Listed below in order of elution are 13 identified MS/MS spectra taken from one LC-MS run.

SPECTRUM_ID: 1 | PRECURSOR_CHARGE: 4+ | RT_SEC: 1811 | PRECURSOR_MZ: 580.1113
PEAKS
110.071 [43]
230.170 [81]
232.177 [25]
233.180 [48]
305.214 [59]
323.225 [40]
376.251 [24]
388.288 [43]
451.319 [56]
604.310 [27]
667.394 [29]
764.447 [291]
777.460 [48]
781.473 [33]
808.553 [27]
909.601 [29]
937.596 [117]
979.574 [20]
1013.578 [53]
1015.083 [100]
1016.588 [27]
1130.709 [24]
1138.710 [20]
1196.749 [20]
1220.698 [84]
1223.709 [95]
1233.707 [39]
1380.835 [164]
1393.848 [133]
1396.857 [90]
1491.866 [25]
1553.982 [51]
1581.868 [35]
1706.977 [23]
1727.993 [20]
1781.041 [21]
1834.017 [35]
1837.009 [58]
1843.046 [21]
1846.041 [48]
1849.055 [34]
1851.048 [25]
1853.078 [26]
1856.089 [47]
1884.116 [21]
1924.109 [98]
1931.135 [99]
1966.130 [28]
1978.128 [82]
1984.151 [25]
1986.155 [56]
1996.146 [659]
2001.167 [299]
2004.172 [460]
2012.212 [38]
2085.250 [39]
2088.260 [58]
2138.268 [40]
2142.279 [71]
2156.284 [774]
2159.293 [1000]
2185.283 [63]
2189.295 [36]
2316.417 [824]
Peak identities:
m/z 305.214: intact tag
m/z 376.251: b1+
m/z 451.319: y1+
m/z 667.394: y3+
m/z 764.447: y4+
m/z 808.553: b2+
m/z 909.601: a3+
m/z 937.596: b3+
m/z 1196.749: y5+
m/z 1380.835: y7+
m/z 1491.866: y8-H2O+
m/z 1553.982: b6+
Possible peptides: {"[TMTpro]-AK[TMTpro]EPSK[TMTpro]PSEK[TMTpro]": 0.90}
Error: +0.1 ppm
Backbone bonds with an ion: 7 of 9
Source protein: Neurofilament heavy polypeptide (Nefh, P16884)
Protein's organism: Rattus norvegicus

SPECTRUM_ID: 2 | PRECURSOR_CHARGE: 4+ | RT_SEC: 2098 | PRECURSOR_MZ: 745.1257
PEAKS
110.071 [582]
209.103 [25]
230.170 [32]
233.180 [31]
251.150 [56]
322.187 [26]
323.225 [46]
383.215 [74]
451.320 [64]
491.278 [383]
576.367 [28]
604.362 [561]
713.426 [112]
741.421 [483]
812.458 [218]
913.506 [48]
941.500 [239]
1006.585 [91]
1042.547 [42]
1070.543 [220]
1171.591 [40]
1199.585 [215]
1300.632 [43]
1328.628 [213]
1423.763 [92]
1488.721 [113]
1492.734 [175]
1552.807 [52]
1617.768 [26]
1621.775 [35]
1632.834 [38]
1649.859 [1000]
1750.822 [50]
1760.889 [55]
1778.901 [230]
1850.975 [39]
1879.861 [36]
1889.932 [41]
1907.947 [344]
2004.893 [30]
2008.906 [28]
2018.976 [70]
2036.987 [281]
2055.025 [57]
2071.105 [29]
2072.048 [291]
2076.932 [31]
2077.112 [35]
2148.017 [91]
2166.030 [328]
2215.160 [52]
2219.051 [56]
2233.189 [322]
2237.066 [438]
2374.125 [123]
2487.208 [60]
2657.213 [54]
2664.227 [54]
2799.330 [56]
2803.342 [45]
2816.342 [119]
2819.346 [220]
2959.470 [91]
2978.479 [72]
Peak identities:
m/z 110.071: immonium H
m/z 209.103: int. HA
m/z 251.150: int. LH
m/z 322.187: int. LHA
m/z 451.320: y1+
m/z 491.278: b2+
m/z 576.367: a3+
m/z 604.362: b3+
m/z 713.426: a4+
m/z 741.421: b4+
m/z 812.458: b5+
m/z 913.506: a6+
m/z 941.500: b6+
m/z 1006.585: y7+
m/z 1042.547: a7+
m/z 1070.543: b7+
m/z 1171.591: a8+
m/z 1199.585: b8+
m/z 1300.632: a9+
m/z 1328.628: b9+
m/z 1423.763: y10+
m/z 1552.807: y11+
m/z 1632.834: y12-NH3+
m/z 1649.859: y12+
m/z 1760.889: y13-H2O+
m/z 1778.901: y13+
m/z 1889.932: y14-H2O+
m/z 1907.947: y14+
m/z 2018.976: y15-H2O+
m/z 2036.987: y15+
m/z 2148.017: y16-H2O+
m/z 2166.030: y16+
m/z 2219.051: y17-H2O+
m/z 2237.066: y17+
m/z 2374.125: y18+
m/z 2487.208: y19+
Possible peptides: {"[TMTpro]-ADLHAEEEEPEC[Carbamidomethyl]TRPQSSGVK[TMTpro]": 0.99}
Error: -0.2 ppm
Backbone bonds with an ion: 12 of 20
Source protein: Rab effector MyRIP (Myrip, Q7TNY7)
Protein's organism: Rattus norvegicus

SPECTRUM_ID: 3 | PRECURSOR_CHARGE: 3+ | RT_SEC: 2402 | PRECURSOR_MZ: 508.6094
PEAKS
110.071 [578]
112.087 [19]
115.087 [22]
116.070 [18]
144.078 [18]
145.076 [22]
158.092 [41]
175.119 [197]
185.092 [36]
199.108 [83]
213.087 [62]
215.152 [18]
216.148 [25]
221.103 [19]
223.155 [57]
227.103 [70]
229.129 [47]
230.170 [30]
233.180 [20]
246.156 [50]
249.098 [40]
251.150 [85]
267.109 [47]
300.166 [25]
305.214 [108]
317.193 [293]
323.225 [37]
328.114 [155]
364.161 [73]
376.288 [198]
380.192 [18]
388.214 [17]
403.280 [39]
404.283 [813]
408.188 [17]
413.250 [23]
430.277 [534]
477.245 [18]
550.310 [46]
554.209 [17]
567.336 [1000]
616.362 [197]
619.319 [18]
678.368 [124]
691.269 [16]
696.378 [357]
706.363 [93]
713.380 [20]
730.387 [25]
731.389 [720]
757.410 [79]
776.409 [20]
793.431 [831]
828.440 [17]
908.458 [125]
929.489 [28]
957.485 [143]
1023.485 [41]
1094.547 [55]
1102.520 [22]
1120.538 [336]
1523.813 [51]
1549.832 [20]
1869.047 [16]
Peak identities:
m/z 110.071: immonium H
m/z 112.087: immonium R-NH3
m/z 158.092: y1-NH3+
m/z 175.119: y1+
m/z 185.092: int. PD-CO
m/z 199.108: int. PE-CO
m/z 213.087: int. PD
m/z 223.155: int. HL-CO
m/z 227.103: int. PE
m/z 229.129: y2-NH3+
m/z 246.156: y2+
m/z 249.098: int. EH-H2O
m/z 251.150: int. HL
m/z 267.109: int. EH
m/z 300.166: y3-NH3+
m/z 305.214: intact tag
m/z 317.193: y3+
m/z 328.114: int. PDD
m/z 364.161: int. PEH
m/z 376.288: a1+
m/z 380.192: int. EHL
m/z 388.214: y7-H2O++
m/z 404.283: b1+
m/z 413.250: y4-NH3+
m/z 430.277: y4+
m/z 477.245: int. PEHL
m/z 550.310: y5-NH3+
m/z 554.209: int. PDDPE
m/z 567.336: y5+
m/z 616.362: b3+
m/z 619.319: int. PEHLAA
m/z 678.368: y6-H2O+
m/z 691.269: int. PDDPEH
m/z 696.378: y6+
m/z 713.380: b4-H2O+
m/z 731.389: b4+
m/z 776.409: y7-NH3+
m/z 793.431: y7+
m/z 828.440: b5+
m/z 908.458: y8+
m/z 929.489: a6+
m/z 957.485: b6+
m/z 1023.485: y9+
m/z 1094.547: b7+
m/z 1102.520: y10-H2O+
m/z 1120.538: y10+
m/z 1523.813: p+
Possible peptides: {"[TMTpro]-VPDDPEHLAAR": 0.99}
Error: -0.0 ppm
Backbone bonds with an ion: 10 of 10
Source protein: Lambda-crystallin homolog (Cryl1, Q811X6)
Protein's organism: Rattus norvegicus

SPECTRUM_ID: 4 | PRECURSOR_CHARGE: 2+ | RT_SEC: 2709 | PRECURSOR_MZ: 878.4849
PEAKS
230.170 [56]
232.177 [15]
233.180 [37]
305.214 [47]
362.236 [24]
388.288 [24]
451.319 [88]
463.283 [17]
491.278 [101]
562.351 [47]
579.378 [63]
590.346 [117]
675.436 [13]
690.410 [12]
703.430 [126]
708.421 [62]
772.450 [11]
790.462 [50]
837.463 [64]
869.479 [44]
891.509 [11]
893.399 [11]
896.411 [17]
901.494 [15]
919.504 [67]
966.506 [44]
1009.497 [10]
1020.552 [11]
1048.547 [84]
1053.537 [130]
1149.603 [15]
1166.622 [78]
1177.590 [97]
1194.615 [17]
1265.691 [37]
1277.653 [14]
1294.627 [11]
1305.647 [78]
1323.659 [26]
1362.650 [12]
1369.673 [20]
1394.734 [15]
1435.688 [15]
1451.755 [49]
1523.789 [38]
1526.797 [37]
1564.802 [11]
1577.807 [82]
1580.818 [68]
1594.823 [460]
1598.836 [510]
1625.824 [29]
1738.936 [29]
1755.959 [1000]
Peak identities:
m/z 305.214: intact tag
m/z 362.236: b1+
m/z 451.319: y1+
m/z 463.283: a2+
m/z 491.278: b2+
m/z 562.351: a3+
m/z 579.378: y2+
m/z 590.346: b3+
m/z 675.436: a4+
m/z 690.410: y3-H2O+
m/z 703.430: b4+
m/z 708.421: y3+
m/z 772.450: b5-H2O+
m/z 790.462: b5+
m/z 837.463: y4+
m/z 869.479: p-H2O++
m/z 891.509: a6+
m/z 901.494: b6-H2O+
m/z 919.504: b6+
m/z 966.506: y5+
m/z 1020.552: a7+
m/z 1048.547: b7+
m/z 1053.537: y6+
m/z 1149.603: y7-NH3+
m/z 1166.622: y7+
m/z 1177.590: b8+
m/z 1265.691: y8+
m/z 1277.653: a9+
m/z 1305.647: b9+
m/z 1394.734: y9+
m/z 1755.959: p+
Possible peptides: {"[TMTpro]-GEVLSEEEQK[TMTpro]": 0.99}
Error: +0.3 ppm
Backbone bonds with an ion: 9 of 9
Source protein: Choline/ethanolamine kinase (Chkb, O54783)
Protein's organism: Rattus norvegicus

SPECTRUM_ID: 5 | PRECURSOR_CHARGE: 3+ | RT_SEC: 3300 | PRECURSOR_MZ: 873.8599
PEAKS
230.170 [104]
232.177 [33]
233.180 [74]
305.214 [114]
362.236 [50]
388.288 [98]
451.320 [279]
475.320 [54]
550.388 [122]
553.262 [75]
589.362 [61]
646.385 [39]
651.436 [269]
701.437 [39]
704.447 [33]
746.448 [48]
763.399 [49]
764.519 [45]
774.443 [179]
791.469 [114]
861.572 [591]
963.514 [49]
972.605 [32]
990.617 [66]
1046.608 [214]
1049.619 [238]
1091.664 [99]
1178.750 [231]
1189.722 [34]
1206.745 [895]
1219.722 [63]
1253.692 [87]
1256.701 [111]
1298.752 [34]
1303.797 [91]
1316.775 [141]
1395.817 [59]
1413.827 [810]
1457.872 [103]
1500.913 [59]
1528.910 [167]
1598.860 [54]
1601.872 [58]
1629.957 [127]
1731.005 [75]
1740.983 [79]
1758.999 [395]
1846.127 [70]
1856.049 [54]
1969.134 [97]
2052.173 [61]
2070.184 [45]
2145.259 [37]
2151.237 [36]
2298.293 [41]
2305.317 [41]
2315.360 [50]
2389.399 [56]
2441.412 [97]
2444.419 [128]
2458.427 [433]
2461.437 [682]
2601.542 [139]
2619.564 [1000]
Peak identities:
m/z 305.214: intact tag
m/z 362.236: b1+
m/z 451.320: y1+
m/z 475.320: b2+
m/z 550.388: y2+
m/z 553.262: int. PPGATE
m/z 589.362: b3+
m/z 646.385: b4+
m/z 651.436: y3+
m/z 746.448: a5+
m/z 764.519: y4+
m/z 774.443: b5+
m/z 861.572: y5+
m/z 972.605: y6-H2O+
m/z 990.617: y6+
m/z 1091.664: y7+
m/z 1178.750: a6+
m/z 1189.722: b6-NH3+
m/z 1206.745: b6+
m/z 1219.722: y9+
m/z 1303.797: b7+
m/z 1316.775: y10+
m/z 1395.817: y11-H2O+
m/z 1413.827: y11+
m/z 1457.872: b9+
m/z 1500.913: a10+
m/z 1528.910: b10+
m/z 1629.957: b11+
m/z 1731.005: a12+
m/z 1740.983: b12-H2O+
m/z 1758.999: b12+
m/z 1846.127: y12+
m/z 1856.049: b13+
m/z 1969.134: b14+
m/z 2052.173: b15-H2O+
m/z 2070.184: b15+
m/z 2145.259: y15+
m/z 2151.237: b16-H2O+
m/z 2619.564: p+
Possible peptides: {"[TMTpro]-GLNGQK[TMTpro]PPGATEPITVK[TMTpro]": 0.99}
Error: +0.1 ppm
Backbone bonds with an ion: 16 of 16

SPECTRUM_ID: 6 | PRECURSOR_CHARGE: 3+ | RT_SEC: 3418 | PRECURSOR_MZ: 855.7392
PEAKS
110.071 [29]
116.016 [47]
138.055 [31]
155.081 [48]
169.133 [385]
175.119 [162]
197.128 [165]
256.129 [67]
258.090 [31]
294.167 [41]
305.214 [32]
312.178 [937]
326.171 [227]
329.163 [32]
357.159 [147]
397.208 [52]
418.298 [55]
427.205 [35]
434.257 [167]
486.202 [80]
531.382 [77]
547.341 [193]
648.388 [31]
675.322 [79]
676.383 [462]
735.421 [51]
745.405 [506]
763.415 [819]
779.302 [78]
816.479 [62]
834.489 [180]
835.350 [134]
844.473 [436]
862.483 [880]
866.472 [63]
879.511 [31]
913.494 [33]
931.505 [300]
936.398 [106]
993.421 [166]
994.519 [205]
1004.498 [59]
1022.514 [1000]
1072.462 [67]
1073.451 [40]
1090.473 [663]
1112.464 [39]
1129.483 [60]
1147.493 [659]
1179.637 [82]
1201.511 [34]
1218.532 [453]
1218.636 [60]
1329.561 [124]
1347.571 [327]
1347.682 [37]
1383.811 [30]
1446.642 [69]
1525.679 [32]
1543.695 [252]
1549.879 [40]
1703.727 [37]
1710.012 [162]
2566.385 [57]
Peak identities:
m/z 110.071: immonium H
m/z 155.081: int. GP
m/z 169.133: int. PV-CO
m/z 175.119: y1+
m/z 197.128: int. PV
m/z 256.129: int. PGT
m/z 258.090: int. C[Carbamidomethyl]P
m/z 294.167: y2-H2O+
m/z 305.214: intact tag
m/z 312.178: y2+
m/z 326.171: int. PVE
m/z 357.159: int. VC[Carbamidomethyl]P
m/z 397.208: int. PVEA
m/z 427.205: y3+
m/z 434.257: b1+
m/z 486.202: int. C[Carbamidomethyl]PVE
m/z 547.341: b2+
m/z 648.388: a3+
m/z 675.322: y5+
m/z 676.383: b3+
m/z 735.421: a4+
m/z 745.405: b4-H2O+
m/z 763.415: b4+
m/z 834.489: a5+
m/z 835.350: y6+
m/z 844.473: b5-H2O+
m/z 862.483: b5+
m/z 936.398: y7+
m/z 993.421: y8+
m/z 994.519: a6+
m/z 1004.498: b6-H2O+
m/z 1022.514: b6+
m/z 1072.462: y9-H2O+
m/z 1073.451: y9-NH3+
m/z 1090.473: y9+
m/z 1129.483: y10-H2O+
m/z 1147.493: y10+
m/z 1201.511: y11-NH3+
m/z 1218.532: y11+
m/z 1218.636: b8+
m/z 1329.561: y12-H2O+
m/z 1347.571: y12+
m/z 1347.682: b9+
m/z 1446.642: y13+
m/z 1525.679: y14-H2O+
m/z 1543.695: y14+
m/z 1703.727: y15+
Possible peptides: {"[TMTpro]-ELESVC[Carbamidomethyl]PVEAGPGTC[Carbamidomethyl]TFDHR": 0.99}
Error: -0.1 ppm
Backbone bonds with an ion: 18 of 19
Source protein: 2',5'-phosphodiesterase 12 (Pde12, Q6AXQ5)
Protein's organism: Rattus norvegicus

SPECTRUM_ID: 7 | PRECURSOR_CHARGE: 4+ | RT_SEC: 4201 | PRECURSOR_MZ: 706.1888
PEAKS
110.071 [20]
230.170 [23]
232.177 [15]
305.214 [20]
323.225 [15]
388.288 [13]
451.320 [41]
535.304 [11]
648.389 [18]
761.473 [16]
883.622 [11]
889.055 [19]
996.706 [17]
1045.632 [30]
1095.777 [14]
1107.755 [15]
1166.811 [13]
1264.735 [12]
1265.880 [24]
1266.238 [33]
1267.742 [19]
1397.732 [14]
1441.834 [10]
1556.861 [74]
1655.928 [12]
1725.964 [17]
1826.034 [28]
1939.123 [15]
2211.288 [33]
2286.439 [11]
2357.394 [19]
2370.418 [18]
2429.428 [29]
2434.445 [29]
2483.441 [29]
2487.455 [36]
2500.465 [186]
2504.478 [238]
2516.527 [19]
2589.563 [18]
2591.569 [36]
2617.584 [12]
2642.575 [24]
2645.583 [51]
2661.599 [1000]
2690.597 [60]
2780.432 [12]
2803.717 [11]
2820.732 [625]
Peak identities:
m/z 305.214: intact tag
m/z 451.320: y1+
m/z 535.304: b2+
m/z 648.389: b3+
m/z 761.473: b4+
m/z 883.622: y2+
m/z 889.055: y11++
m/z 996.706: y3+
m/z 1045.632: b6+
m/z 1095.777: y4+
m/z 1166.811: y5+
m/z 1265.880: y6+
m/z 1441.834: b10+
m/z 1556.861: b11+
m/z 1655.928: b12+
m/z 1826.034: b14+
m/z 1939.123: b15+
Possible peptides: {"[TMTpro]-TELLQRPGIEDVAVLK[TMTpro]K[TMTpro]": 0.90}
Error: +0.1 ppm
Backbone bonds with an ion: 11 of 16
Source protein: Early endosome antigen 1 (Eea1, A0A8I6AIN6)
Protein's organism: Rattus norvegicus

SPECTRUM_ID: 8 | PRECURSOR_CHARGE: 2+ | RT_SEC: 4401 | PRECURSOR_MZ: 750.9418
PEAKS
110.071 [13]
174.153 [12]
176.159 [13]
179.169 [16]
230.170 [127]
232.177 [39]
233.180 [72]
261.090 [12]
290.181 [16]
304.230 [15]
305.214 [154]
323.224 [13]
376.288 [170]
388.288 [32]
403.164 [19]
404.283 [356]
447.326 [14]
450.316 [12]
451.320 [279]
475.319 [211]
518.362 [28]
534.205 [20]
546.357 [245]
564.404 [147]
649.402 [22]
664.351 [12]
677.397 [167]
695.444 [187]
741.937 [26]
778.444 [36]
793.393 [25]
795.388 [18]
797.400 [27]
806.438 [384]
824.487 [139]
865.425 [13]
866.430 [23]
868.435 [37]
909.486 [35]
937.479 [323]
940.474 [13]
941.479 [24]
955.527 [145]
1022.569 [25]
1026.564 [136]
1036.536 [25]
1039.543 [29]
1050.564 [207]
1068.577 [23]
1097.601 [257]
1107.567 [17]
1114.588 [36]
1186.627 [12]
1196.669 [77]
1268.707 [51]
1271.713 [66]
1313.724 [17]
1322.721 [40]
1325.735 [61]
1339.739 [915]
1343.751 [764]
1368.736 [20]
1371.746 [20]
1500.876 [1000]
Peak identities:
m/z 261.090: int. ME
m/z 305.214: intact tag
m/z 376.288: a1+
m/z 403.164: int. AAME
m/z 404.283: b1+
m/z 447.326: a2+
m/z 451.320: y1+
m/z 475.319: b2+
m/z 518.362: a3+
m/z 546.357: b3+
m/z 564.404: y2+
m/z 649.402: a4+
m/z 677.397: b4+
m/z 695.444: y3+
m/z 741.937: p-H2O++
m/z 778.444: a5+
m/z 806.438: b5+
m/z 824.487: y4+
m/z 909.486: a6+
m/z 937.479: b6+
m/z 955.527: y5+
m/z 1022.569: a7+
m/z 1026.564: y6+
m/z 1050.564: b7+
m/z 1097.601: y7+
m/z 1500.876: p+
Possible peptides: {"[TMTpro]-VAAMEMLK[TMTpro]": 0.99}
Error: -0.7 ppm
Backbone bonds with an ion: 7 of 7
Source protein: Unconventional myosin-Id (Myo1d, Q63357)
Protein's organism: Rattus norvegicus

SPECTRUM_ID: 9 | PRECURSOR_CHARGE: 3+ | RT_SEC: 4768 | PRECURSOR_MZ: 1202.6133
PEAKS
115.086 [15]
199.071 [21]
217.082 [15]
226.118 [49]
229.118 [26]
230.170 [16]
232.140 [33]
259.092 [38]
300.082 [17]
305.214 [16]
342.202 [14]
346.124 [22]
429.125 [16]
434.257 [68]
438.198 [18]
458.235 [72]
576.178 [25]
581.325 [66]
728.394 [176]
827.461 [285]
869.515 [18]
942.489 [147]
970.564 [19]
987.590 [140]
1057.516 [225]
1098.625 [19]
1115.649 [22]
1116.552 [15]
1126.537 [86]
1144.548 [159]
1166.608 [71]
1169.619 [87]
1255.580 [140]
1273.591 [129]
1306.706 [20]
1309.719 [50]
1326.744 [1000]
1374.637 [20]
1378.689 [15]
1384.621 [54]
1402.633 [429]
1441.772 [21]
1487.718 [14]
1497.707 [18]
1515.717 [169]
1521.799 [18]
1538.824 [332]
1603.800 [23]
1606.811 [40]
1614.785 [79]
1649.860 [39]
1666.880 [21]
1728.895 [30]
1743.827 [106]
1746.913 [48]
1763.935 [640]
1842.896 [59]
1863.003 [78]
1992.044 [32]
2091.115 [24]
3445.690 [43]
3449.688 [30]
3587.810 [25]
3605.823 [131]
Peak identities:
m/z 199.071: int. SE-H2O
m/z 217.082: int. SE
m/z 226.118: int. PQ
m/z 229.118: int. VE
m/z 232.140: y2+
m/z 259.092: int. EE
m/z 305.214: intact tag
m/z 342.202: int. EIV
m/z 346.124: int. SEE
m/z 434.257: b1+
m/z 438.198: int. PQPD
m/z 458.235: y4+
m/z 581.325: b2+
m/z 728.394: b3+
m/z 827.461: b4+
m/z 869.515: int. PNQPK[TMTpro]
m/z 942.489: b5+
m/z 970.564: y6-NH3+
m/z 987.590: y6+
m/z 1057.516: b6+
m/z 1098.625: y7-NH3+
m/z 1115.649: y7+
m/z 1116.552: a7+
m/z 1126.537: b7-H2O+
m/z 1144.548: b7+
m/z 1255.580: b8-H2O+
m/z 1273.591: b8+
m/z 1309.719: y9-NH3+
m/z 1326.744: y9+
m/z 1374.637: a9+
m/z 1384.621: b9-H2O+
m/z 1402.633: b9+
m/z 1441.772: y10+
m/z 1487.718: a10+
m/z 1497.707: b10-H2O+
m/z 1515.717: b10+
m/z 1521.799: y11-NH3+
m/z 1538.824: y11+
m/z 1614.785: b11+
m/z 1649.860: y12-NH3+
m/z 1666.880: y12+
m/z 1743.827: b12+
m/z 1746.913: y13-NH3+
m/z 1763.935: y13+
m/z 1842.896: b13+
m/z 1863.003: y14+
m/z 1992.044: y15+
m/z 2091.115: y16+
m/z 3605.823: p+
Possible peptides: {"[TMTpro]-EFFVDDSEEIVEVPQPDPNQPK[TMTpro]PEGR": 0.99}
Error: -0.1 ppm
Backbone bonds with an ion: 21 of 25
Source protein: Disco-interacting protein 2 homolog B (Dip2b, A0ABK0M0J6)
Protein's organism: Rattus norvegicus

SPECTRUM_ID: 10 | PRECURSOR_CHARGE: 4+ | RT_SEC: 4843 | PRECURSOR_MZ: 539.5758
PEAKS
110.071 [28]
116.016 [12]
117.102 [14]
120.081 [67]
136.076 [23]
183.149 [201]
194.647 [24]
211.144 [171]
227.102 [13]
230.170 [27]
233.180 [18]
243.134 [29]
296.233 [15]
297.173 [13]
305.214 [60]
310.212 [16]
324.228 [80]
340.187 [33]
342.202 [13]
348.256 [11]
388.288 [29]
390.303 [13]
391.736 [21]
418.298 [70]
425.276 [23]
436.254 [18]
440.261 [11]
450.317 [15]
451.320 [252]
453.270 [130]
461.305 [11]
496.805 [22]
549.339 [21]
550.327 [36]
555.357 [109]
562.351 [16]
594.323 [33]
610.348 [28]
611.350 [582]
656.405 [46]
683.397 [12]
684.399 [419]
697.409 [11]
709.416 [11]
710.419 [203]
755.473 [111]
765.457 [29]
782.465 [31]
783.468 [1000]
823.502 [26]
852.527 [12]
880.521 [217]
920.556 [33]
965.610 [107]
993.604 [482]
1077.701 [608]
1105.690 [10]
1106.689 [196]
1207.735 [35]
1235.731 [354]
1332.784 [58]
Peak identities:
m/z 110.071: immonium H
m/z 183.149: int. PL-CO
m/z 211.144: int. PL
m/z 227.102: int. EP
m/z 243.134: int. LE
m/z 305.214: intact tag
m/z 310.212: int. VPL
m/z 324.228: int. PLL
m/z 340.187: int. LEP
m/z 390.303: a1+
m/z 418.298: b1+
m/z 451.320: y1+
m/z 453.270: int. PLLE
m/z 550.327: int. PLLEP
m/z 555.357: b2+
m/z 594.323: y2-NH3+
m/z 611.350: y2+
m/z 656.405: a3+
m/z 684.399: b3+
m/z 710.419: y3+
m/z 755.473: a4+
m/z 765.457: b4-H2O+
m/z 783.468: b4+
m/z 823.502: y4+
m/z 852.527: a5+
m/z 880.521: b5+
m/z 920.556: y5+
m/z 965.610: a6+
m/z 993.604: b6+
m/z 1106.689: b7+
m/z 1207.735: a8+
m/z 1235.731: b8+
m/z 1332.784: b9+
Possible peptides: {"[TMTpro]-IHEVPLLEPLVC[Carbamidomethyl]K[TMTpro]": 0.99}
Error: +0.4 ppm
Backbone bonds with an ion: 12 of 12

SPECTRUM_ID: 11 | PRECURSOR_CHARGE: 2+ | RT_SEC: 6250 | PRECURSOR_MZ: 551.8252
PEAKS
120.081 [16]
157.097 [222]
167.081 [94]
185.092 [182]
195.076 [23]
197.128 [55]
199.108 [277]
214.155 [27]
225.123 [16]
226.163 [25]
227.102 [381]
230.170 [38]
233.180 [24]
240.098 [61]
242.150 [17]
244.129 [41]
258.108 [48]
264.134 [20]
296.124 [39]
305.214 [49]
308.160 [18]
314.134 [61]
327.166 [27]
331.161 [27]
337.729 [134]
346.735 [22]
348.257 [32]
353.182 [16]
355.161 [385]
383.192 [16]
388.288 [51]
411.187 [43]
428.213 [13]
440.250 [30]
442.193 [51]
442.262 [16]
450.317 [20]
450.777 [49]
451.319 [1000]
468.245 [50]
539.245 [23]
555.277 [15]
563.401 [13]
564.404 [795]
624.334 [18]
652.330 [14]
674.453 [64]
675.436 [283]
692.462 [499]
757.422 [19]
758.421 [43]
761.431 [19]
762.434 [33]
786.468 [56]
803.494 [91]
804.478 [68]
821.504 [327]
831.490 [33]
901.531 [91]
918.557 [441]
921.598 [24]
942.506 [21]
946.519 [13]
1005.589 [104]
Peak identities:
m/z 305.214: intact tag
m/z 442.193: b5+
m/z 451.319: y1+
m/z 555.277: b6+
m/z 624.334: a7+
m/z 652.330: b7+
Possible peptides: {"[Acetyl]-SASPGLPK[TMTpro]": 0.90}
Error: +0.3 ppm
Backbone bonds with an ion: 3 of 7

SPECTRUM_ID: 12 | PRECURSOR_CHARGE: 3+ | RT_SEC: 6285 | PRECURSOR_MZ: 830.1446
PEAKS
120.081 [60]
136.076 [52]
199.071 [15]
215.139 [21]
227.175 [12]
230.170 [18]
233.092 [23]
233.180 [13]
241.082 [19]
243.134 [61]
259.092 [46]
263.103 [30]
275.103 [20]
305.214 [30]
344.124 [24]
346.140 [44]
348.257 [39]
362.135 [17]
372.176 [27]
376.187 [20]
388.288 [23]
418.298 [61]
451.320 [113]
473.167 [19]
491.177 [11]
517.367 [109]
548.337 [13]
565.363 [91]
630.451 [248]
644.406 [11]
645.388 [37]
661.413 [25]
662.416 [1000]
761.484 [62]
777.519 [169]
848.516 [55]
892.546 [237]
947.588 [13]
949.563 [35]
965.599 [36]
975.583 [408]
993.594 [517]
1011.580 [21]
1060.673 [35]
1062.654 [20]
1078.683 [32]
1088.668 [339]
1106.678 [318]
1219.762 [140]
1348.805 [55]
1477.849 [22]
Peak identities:
m/z 120.081: immonium F
m/z 136.076: immonium Y
m/z 215.139: int. TL
m/z 227.175: int. LL
m/z 241.082: int. EE-H2O
m/z 243.134: int. LE
m/z 259.092: int. EE
m/z 263.103: int. FD
m/z 305.214: intact tag
m/z 372.176: int. LEE
m/z 376.187: int. LFD
m/z 418.298: b1+
m/z 451.320: y1+
m/z 517.367: b2+
m/z 548.337: y2-NH3+
m/z 565.363: y2+
m/z 630.451: b3+
m/z 644.406: y3-H2O+
m/z 645.388: y3-NH3+
m/z 662.416: y3+
m/z 761.484: y4+
m/z 777.519: b4+
m/z 848.516: y5+
m/z 892.546: b5+
m/z 965.599: a6+
m/z 975.583: b6-H2O+
m/z 993.594: b6+
m/z 1011.580: y6+
m/z 1078.683: a7+
m/z 1088.668: b7-H2O+
m/z 1106.678: b7+
m/z 1219.762: b8+
m/z 1348.805: b9+
m/z 1477.849: b10+
Possible peptides: {"[TMTpro]-IVLFDTLLEEYSVPNK[TMTpro]": 0.99}
Error: -0.1 ppm
Backbone bonds with an ion: 15 of 15
Source protein: CAAX prenyl protease (Zmpste24, A6IS04)
Protein's organism: Rattus norvegicus

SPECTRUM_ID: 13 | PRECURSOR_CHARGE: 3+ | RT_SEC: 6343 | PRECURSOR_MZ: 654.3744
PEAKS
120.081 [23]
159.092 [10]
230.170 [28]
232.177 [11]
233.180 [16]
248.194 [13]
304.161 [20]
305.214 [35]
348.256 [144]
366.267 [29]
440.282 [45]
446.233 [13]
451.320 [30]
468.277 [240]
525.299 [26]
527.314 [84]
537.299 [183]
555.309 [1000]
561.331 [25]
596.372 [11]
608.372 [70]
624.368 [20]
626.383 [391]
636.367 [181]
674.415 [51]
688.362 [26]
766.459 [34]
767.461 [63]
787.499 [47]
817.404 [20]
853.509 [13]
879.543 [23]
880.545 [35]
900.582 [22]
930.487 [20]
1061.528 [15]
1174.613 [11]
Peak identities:
m/z 304.161: y2+
m/z 305.214: intact tag
m/z 561.331: b2+
m/z 674.415: b3+
m/z 688.362: y6+
m/z 787.499: b4+
m/z 817.404: y7+
m/z 900.582: b5+
m/z 930.487: y8+
m/z 1061.528: y9+
m/z 1174.613: y10+
Possible peptides: {"[TMTpro]-QQLLLMLEGLVDER": 0.90}
Error: +1.3 ppm
Backbone bonds with an ion: 8 of 13
Source protein: Myomegalin (Pde4dip, Q9WUJ3)
Protein's organism: Rattus norvegicus

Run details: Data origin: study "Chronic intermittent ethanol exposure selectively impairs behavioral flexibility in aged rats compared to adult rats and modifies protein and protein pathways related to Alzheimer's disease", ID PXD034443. The sample was obtained from Rattus norvegicus. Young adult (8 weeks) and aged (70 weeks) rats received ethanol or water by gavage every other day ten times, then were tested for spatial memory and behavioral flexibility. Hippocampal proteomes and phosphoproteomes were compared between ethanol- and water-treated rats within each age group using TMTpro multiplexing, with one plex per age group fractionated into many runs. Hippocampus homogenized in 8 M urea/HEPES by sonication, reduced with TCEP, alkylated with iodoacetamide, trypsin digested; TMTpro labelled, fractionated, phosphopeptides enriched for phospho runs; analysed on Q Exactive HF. Experimental condition: material: hippocampus; time: aged (70 weeks old at start); tmt mix: ethanol gavage and water gavage rats; fraction: 11. Enzyme: trypsin. Mass spectrometer used: Q Exactive HF.